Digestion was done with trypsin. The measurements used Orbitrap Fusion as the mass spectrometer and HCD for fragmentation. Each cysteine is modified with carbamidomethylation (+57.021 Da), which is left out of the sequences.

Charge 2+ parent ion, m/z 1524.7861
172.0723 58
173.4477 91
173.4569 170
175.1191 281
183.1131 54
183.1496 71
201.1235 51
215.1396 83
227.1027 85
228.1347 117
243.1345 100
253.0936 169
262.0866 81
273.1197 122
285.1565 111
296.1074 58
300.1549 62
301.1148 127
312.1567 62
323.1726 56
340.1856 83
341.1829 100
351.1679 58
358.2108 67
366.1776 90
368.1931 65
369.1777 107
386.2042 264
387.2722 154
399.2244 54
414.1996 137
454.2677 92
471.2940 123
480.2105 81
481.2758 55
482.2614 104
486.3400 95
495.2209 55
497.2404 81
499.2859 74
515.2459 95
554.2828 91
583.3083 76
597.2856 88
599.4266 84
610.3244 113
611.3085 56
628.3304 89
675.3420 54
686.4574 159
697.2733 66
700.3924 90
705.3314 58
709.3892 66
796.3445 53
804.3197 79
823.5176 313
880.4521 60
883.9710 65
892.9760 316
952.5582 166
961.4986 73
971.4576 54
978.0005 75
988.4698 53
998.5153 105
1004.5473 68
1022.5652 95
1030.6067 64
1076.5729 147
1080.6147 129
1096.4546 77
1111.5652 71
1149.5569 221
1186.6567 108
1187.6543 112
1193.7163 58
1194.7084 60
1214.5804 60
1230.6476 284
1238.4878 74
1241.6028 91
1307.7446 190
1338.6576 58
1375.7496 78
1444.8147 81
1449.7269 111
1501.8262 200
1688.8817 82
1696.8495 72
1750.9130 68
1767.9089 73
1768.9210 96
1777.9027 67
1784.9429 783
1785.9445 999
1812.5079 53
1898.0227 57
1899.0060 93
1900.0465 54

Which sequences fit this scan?
LTNGIEVTCYIPGEGHNLQEHSIVLVR
Confidence: confident, 99%

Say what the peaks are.
1785.9445 y16 isotope, 1784.9429 y16, 892.9760 y16++, 823.5176 y7, 175.1191 y1, 386.2042 b4, 1501.8262 y13, 1307.7446 y11, 952.5582 y8, 686.4574 y6, 387.2722 y3, 414.1996 internal-NGIE, 1080.6147 y9, 471.2940 a5, 273.1197 internal-TNG, 610.3244 b6-H2O, 285.1565 internal-NGI, 369.1777 b4-NH3, 482.2614 b5-NH3, 1768.9210 y16-NH3 isotope, 486.3400 y4, 628.3304 b6, 599.4266 y5, 215.1396 b2, 1444.8147 y12, 499.2859 b5, 1767.9089 y16-NH3, 358.2108 a4, 709.3892 b7-H2O, 883.9710 y16-H2O++, 368.1931 b4-H2O, 312.1567 b3-NH3, 300.1549 internal-GIE, 1898.0227 y17, 611.3085 b6-NH3, 481.2758 b5-H2O, 399.2244 internal-GIEV, 971.4576 b9-NH3, 988.4698 b9

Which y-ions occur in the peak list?
y1, y3, y4, y5, y6, y7, y8, y9, y11, y12, y13, y16 and y17.

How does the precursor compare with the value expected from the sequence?
Taking 1524.7822 as the calculated m/z, the error equals +2.6 ppm.

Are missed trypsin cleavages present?
Zero missed sites.